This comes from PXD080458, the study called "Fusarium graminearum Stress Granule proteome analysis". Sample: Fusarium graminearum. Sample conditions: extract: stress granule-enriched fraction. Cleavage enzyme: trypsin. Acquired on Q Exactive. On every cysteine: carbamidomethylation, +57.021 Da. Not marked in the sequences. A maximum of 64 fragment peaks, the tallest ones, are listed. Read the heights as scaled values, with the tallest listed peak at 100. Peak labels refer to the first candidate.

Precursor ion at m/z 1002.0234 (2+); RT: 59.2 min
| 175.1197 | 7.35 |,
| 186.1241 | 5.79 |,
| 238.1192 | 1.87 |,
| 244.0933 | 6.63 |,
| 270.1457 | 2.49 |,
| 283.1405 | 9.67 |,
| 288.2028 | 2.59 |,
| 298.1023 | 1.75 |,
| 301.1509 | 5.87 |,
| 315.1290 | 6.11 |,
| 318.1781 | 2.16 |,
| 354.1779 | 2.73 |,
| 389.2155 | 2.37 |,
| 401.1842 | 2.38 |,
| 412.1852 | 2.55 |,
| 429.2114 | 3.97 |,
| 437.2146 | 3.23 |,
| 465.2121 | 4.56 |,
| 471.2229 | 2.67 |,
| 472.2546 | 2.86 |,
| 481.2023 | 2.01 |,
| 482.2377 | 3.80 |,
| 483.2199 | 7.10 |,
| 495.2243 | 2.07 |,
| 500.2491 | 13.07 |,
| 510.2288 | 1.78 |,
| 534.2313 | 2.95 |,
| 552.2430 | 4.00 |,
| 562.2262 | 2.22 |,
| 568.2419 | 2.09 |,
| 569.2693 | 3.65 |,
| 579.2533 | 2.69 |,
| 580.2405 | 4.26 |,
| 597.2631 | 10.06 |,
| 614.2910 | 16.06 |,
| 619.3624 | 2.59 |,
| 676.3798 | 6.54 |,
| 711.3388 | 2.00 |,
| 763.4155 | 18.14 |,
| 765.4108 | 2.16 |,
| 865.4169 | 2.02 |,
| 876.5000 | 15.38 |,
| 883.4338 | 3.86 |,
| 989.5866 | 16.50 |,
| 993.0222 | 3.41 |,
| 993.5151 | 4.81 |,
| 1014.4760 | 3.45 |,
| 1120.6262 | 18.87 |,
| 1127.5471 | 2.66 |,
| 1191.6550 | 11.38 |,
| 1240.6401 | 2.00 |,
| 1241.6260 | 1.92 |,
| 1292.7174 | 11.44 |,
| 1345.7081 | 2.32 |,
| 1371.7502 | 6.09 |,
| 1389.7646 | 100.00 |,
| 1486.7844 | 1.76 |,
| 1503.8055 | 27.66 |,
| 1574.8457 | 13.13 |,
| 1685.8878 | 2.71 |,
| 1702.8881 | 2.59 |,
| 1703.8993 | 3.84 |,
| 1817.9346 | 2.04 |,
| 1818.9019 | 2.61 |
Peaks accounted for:
* 175.1197 = y1+ +R
* 288.2028 = y2+ +L
* 619.3624 = y5+ +SML
* 676.3798 = y6+ +G
* 763.4155 = y7+ +S
* 876.5000 = y8+ +L
* 989.5866 = y9+ +L
* 1120.6262 = y10+ +M
* 1191.6550 = y11+ +A
* 1292.7174 = y12+ +T
* 1389.7646 = y13+ +P
* 1503.8055 = y14+ +N
* 1574.8457 = y15+ +A
* 1702.8881 = y16+ +Q
* 1817.9346 = y17+ +D
* 186.1241 = b2+ +GK
* 301.1509 = b3+ +D
* 429.2114 = b4+ +Q
* 500.2491 = b5+ +A
* 614.2910 = b6+ +N
* 711.3388 = b7+ +P
* 883.4338 = b9+ +TA
* 1014.4760 = b10+ +M
* 1127.5471 = b11+ +L
* 1240.6401 = b12+ +L
* 1371.7502 = y13-H2O+
* 1486.7844 = y14-NH3+
* 1685.8878 = y16-NH3+
* 283.1405 = b3-H2O+
* 412.1852 = b4-NH3+
* 482.2377 = b5-H2O+
* 483.2199 = b5-NH3+
* 597.2631 = b6-NH3+
* 865.4169 = b9-H2O+
* 472.2546 = a5+
* 993.0222 = parent-H2O++
* 993.5151 = parent-NH3++
* 244.0933 = int. DQ
* 270.1457 = int. PTA
* 315.1290 = int. DQA
* 401.1842 = int. PTAM
* 1703.8993 = y16+ 13C
Interpretation: GKDQANPTAMLLSGSMLLR
Assignment confidence: confident, 99%
Not ruled out: none
Mods: none; Formula: C84H147N25O27S2; Precursor mass error: -0.9 ppm; Matched intensity: 87%; From protein: Isocitrate dehydrogenase [NAD] subunit 1, mitochondrial (FUG_LOCUS18700, A0A2H3GY98); Species: Gibberella zeae